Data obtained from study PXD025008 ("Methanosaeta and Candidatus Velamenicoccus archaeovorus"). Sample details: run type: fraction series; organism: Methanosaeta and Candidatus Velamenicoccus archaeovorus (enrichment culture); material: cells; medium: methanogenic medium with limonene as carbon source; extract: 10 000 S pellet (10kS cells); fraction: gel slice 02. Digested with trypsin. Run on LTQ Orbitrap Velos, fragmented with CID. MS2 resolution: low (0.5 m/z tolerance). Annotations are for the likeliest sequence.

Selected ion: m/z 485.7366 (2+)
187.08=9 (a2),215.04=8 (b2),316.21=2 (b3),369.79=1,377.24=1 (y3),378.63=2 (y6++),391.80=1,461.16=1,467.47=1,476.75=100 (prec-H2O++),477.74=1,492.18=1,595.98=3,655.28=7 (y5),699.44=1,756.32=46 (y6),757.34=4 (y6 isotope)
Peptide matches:
  TLTYDMAR, secure
Modified residues: none
Formula: C41H67N11O14S
Calculated monoisotopic mass: 969.4590 Da
Precursor error: -0.3 ppm
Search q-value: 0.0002
Neutral mass: 969.459 Da
Order not fixed by the main ion series: T1-L2, Y4-D5, M6-R8